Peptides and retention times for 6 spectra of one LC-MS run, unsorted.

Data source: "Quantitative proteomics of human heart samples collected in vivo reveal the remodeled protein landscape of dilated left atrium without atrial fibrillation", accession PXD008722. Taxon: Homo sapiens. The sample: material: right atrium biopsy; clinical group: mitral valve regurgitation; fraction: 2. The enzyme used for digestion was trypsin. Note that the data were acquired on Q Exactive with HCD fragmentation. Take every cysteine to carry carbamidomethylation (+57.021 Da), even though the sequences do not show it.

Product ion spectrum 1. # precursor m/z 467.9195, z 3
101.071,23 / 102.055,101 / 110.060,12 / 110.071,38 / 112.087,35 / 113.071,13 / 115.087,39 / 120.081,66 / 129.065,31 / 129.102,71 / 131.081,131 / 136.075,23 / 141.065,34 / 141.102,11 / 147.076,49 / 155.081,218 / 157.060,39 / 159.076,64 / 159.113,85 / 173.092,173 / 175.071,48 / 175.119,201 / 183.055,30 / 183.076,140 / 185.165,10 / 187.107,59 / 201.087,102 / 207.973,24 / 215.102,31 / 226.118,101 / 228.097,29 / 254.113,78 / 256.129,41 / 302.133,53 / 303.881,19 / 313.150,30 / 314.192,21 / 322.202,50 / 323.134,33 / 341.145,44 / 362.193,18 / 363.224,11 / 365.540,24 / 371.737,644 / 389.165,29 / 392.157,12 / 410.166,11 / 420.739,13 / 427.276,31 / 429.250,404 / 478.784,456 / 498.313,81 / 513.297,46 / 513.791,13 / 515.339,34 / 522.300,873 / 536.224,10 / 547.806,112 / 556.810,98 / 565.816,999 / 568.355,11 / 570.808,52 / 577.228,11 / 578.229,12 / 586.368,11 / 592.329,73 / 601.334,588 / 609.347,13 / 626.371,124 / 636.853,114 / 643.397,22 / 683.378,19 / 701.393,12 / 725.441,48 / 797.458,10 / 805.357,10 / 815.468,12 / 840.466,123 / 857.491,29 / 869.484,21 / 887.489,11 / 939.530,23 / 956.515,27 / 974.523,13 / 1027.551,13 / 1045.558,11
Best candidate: EAASSVDVQALRR - 0.99
Explained peaks: 175.119 = y1, 515.339 = y4, 643.397 = y5, 322.202 = y5^2, 371.737 = y6^2, 857.491 = y7, 429.250 = y7^2, 478.784 = y8^2, 522.300 = y9^2, 565.816 = y10^2, 601.334 = y11^2, 636.853 = y12^2, 201.087 = b2, 314.192 = y2-NH3, 427.276 = y3-NH3, 498.313 = y4-NH3, 626.371 = y5-NH3, 725.441 = y6-NH3, 363.224 = y6-NH3^2, 840.466 = y7-NH3, 420.739 = y7-NH3^2, 939.530 = y8-NH3, 513.297 = y9-H2O^2, 513.791 = y9-NH3^2, 556.810 = y10-H2O^2, 592.329 = y11-H2O^2, 183.076 = b2-H2O, 254.113 = b3-H2O, 341.145 = b4-H2O, 102.055 = a1, 173.092 = a2, 131.081 = AS-CO internal, 141.065 = AS-H2O internal, 147.076 = SS-CO internal, 157.060 = SS-H2O internal, 159.076 = AS internal, 159.113 = SV-CO internal, 175.071 = SS internal, 187.107 = SV internal, 215.102 = VD internal, 302.133 = SVD internal, 389.165 = SSVD internal, 101.071 = Imm-Q, 112.087 = Imm-R-NH3
RT: 24.3 min

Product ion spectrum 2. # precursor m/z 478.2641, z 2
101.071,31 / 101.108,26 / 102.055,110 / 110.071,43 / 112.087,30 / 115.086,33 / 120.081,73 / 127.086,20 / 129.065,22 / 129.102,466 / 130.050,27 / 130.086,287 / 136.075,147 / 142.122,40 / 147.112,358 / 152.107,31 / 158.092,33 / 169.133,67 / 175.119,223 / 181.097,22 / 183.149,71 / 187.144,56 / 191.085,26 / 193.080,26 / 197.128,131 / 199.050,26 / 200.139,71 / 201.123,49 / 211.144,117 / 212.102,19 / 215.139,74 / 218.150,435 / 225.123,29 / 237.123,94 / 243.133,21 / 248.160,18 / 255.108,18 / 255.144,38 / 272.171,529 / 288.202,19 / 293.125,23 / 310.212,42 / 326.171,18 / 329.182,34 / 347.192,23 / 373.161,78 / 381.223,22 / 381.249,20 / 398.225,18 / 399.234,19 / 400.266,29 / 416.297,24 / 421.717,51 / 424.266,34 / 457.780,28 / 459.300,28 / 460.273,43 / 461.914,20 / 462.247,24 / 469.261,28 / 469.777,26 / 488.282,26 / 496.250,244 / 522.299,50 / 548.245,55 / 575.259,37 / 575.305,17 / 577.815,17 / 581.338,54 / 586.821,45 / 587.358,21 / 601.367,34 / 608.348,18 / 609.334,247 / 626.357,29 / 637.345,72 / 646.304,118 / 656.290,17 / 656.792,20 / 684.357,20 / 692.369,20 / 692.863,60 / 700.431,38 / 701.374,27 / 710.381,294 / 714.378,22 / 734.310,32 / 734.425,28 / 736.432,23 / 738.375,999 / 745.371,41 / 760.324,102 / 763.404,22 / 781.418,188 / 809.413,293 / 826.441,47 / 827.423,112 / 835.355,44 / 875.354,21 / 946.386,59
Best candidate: [Gln->pyro-Glu]-QLRDLEAK - 0.99
Explained peaks: 147.112 = y1, 218.150 = y2, 347.192 = y3, 460.273 = y4, 575.305 = y5, 225.123 = b2, 381.223 = b3, 496.250 = b4, 609.334 = b5, 738.375 = b6, 809.413 = b7, 129.102 = y1-H2O, 130.086 = y1-NH3, 200.139 = y2-H2O, 201.123 = y2-NH3, 329.182 = y3-H2O, 714.378 = y6-NH3, 197.128 = a2, 581.338 = a5, 710.381 = a6, 781.418 = a7, 469.261 = parent-H2O^2, 101.071 = Imm-Q, 101.108 = Imm-K, 102.055 = Imm-E, 112.087 = Imm-R-NH3
RT: 27.1 min

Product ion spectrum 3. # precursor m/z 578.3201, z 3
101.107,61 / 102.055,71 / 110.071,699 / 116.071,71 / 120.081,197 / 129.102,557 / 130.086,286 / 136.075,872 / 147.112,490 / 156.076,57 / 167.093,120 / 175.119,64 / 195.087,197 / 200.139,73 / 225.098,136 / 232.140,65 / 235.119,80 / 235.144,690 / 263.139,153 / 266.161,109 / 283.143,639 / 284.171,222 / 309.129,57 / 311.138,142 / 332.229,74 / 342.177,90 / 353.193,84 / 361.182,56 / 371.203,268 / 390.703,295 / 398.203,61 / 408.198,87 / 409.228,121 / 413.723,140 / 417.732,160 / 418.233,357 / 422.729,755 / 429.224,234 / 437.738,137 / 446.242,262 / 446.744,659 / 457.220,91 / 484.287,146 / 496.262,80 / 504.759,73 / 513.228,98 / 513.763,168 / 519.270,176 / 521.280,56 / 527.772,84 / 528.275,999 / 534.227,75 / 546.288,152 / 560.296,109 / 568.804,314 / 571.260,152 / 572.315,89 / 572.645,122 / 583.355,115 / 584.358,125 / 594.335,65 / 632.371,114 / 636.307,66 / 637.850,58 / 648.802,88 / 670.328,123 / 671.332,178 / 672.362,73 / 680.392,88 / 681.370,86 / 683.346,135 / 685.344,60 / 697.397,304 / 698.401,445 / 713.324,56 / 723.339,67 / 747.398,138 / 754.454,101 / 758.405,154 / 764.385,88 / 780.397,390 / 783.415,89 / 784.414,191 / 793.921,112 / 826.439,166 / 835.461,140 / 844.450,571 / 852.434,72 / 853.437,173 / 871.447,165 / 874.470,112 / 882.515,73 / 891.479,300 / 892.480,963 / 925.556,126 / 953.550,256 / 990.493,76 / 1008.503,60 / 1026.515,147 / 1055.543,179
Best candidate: KRLQVEQAPHSSPGAK - 0.99
Explained peaks: 147.112 = y1, 546.288 = y6, 683.346 = y7, 342.177 = y7^2, 780.397 = y8, 390.703 = y8^2, 754.454 = b6, 882.515 = b7, 953.550 = b8, 594.335 = b10^2, 637.850 = b11^2, 681.370 = b12^2, 758.405 = b14^2, 793.921 = b15^2, 129.102 = y1-H2O, 130.086 = y1-NH3, 200.139 = y2-H2O, 528.275 = y6-H2O, 672.362 = b12-H2O^2, 101.107 = a1, 925.556 = a8, 572.315 = parent-H2O^3, 572.645 = parent-NH3^3, 102.055 = Imm-E, 110.071 = Imm-H
Probably mixed in: NKQLPSAGPDK/2 at m/z 577.81, with 371.203 = b3, 484.287 = b4, 671.332 = y7, 784.414 = y8, 1008.503 = b10
RT: 9.9 min

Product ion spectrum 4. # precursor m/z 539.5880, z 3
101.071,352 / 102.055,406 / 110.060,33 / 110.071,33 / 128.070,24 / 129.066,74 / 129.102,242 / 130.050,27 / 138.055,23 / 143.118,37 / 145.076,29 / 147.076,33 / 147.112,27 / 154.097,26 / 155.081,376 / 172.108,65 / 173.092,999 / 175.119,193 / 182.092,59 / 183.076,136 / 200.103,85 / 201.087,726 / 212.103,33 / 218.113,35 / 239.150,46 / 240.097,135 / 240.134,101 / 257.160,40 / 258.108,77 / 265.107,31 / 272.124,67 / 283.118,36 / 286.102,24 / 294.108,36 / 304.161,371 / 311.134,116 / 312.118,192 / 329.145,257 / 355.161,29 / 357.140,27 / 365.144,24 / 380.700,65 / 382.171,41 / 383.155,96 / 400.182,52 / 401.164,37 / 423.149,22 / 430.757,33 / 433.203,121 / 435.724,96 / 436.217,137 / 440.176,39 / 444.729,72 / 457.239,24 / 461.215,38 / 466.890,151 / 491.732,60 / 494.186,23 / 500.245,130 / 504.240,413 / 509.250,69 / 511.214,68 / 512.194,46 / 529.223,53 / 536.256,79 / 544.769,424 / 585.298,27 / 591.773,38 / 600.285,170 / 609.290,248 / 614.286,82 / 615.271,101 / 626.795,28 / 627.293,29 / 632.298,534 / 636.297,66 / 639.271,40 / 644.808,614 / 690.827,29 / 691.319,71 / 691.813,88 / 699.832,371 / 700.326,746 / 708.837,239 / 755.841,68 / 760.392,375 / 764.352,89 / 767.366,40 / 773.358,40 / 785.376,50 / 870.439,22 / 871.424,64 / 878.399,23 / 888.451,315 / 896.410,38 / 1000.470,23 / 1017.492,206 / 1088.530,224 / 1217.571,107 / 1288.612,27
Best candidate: AEQAEAEQKQAEER - 0.99
Explained peaks: 175.119 = y1, 304.161 = y2, 433.203 = y3, 504.240 = y4, 632.298 = y5, 760.392 = y6, 380.700 = y6^2, 888.451 = y7, 444.729 = y7^2, 1017.492 = y8, 509.250 = y8^2, 1088.530 = y9, 544.769 = y9^2, 1217.571 = y10, 609.290 = y10^2, 1288.612 = y11, 644.808 = y11^2, 708.837 = y12^2, 773.358 = y13^2, 201.087 = b2, 329.145 = b3, 400.182 = b4, 529.223 = b5, 614.286 = y5-H2O, 615.271 = y5-NH3, 870.439 = y7-H2O, 871.424 = y7-NH3, 435.724 = y7-H2O^2, 436.217 = y7-NH3^2, 1000.470 = y8-NH3, 500.245 = y8-H2O^2, 536.256 = y9-NH3^2, 600.285 = y10-H2O^2, 636.297 = y11-NH3^2, 699.832 = y12-H2O^2, 700.326 = y12-NH3^2, 764.352 = y13-H2O^2, 183.076 = b2-H2O, 311.134 = b3-H2O, 312.118 = b3-NH3, 382.171 = b4-H2O, 383.155 = b4-NH3, 511.214 = b5-H2O, 512.194 = b5-NH3, 173.092 = a2, 172.108 = QA-CO internal, 200.103 = QA internal, 240.097 = EQ-H2O internal, 257.160 = QK internal, 258.108 = EQ internal, 272.124 = AEA internal, 401.164 = AEAE internal, 457.239 = AEQK internal, 101.071 = Imm-Q, 102.055 = Imm-E
RT: 9.0 min

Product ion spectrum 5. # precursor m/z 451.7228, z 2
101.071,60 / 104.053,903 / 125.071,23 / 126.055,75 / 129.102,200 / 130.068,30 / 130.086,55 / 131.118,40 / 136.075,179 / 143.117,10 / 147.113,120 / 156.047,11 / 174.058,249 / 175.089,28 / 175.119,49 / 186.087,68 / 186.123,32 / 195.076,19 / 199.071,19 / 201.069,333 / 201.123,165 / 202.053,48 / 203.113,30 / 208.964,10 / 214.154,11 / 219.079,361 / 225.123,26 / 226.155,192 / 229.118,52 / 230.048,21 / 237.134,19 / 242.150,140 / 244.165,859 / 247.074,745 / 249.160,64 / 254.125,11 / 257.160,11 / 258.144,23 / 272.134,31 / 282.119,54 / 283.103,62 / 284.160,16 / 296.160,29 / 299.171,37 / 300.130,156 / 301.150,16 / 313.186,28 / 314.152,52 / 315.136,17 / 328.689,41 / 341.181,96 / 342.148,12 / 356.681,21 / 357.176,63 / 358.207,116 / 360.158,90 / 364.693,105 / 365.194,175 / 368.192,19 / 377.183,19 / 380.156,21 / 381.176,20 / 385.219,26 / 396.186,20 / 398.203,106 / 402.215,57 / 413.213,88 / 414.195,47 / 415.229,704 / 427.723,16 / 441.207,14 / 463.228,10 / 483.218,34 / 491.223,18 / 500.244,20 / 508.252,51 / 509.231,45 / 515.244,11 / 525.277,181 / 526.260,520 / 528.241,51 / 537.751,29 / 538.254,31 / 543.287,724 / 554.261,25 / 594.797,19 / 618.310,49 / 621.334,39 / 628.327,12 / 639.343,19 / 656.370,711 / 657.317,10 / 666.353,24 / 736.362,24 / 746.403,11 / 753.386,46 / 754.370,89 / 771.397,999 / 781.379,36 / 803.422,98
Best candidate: MDIQGNPK - 0.99
Explained peaks: 147.113 = y1, 244.165 = y2, 358.207 = y3, 415.229 = y4, 543.287 = y5, 656.370 = y6, 328.689 = y6^2, 771.397 = y7, 247.074 = b2, 360.158 = b3, 129.102 = y1-H2O, 130.086 = y1-NH3, 226.155 = y2-H2O, 341.181 = y3-NH3, 398.203 = y4-NH3, 526.260 = y5-NH3, 639.343 = y6-NH3, 753.386 = y7-H2O, 754.370 = y7-NH3, 342.148 = b3-H2O, 219.079 = a2, 186.087 = QG internal, 201.123 = DI-CO internal, 214.154 = IQ-CO internal, 229.118 = DI internal, 242.150 = IQ internal, 299.171 = IQG internal, 300.130 = QGN internal, 357.176 = DIQ internal, 413.213 = IQGN internal, 414.195 = DIQG internal, 101.071 = Imm-Q, 104.053 = Imm-M
RT: 13.3 min

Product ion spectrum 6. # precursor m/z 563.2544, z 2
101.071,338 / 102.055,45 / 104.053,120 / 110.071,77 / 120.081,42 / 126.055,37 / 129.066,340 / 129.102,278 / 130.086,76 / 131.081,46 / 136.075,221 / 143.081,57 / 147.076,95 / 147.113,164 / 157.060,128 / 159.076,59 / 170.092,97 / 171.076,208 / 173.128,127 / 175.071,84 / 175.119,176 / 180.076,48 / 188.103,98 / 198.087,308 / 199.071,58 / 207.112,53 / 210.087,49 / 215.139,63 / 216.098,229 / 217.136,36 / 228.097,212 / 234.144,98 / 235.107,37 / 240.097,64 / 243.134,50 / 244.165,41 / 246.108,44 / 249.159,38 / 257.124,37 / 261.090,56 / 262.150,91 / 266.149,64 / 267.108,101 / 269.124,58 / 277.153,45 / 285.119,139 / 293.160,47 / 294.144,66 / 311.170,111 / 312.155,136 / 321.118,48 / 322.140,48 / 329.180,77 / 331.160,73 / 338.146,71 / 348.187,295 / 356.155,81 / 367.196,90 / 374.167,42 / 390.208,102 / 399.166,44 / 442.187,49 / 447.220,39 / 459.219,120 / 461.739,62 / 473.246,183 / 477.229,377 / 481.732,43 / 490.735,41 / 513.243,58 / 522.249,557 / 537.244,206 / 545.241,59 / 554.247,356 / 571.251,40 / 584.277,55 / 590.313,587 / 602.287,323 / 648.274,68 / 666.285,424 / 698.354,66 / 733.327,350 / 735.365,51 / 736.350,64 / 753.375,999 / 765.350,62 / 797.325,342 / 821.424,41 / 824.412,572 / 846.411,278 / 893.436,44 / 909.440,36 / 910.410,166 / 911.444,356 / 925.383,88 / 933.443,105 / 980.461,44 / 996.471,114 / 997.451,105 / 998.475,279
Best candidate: QSLMEM[Oxidation]QSR - 0.99
Explained peaks: 175.119 = y1, 262.150 = y2, 390.208 = y3, 537.244 = y4, 269.124 = y4^2, 666.285 = y5, 797.325 = y6, 399.166 = y6^2, 910.410 = y7, 216.098 = b2, 329.180 = b3, 473.246 = y4-CH4SO, 602.287 = y5-CH4SO, 648.274 = y5-H2O, 733.327 = y6-CH4SO, 846.411 = y7-CH4SO, 933.443 = y8-CH4SO, 198.087 = b2-H2O, 199.071 = b2-NH3, 311.170 = b3-H2O, 312.155 = b3-NH3, 571.251 = b5-H2O, 101.071 = a1, 188.103 = a2, 554.247 = parent-H2O^2, 102.055 = Imm-E, 104.053 = Imm-M
Probably mixed in: GASSAYLENSK/2 at m/z 563.77, with 129.066 = b2, 147.113 = y1, 234.144 = y2, 348.187 = y3, 374.167 = b5, 477.229 = y4, 590.313 = y5, 753.375 = y6, 824.412 = y7, 911.444 = y8, 998.475 = y9
RT: 15.0 min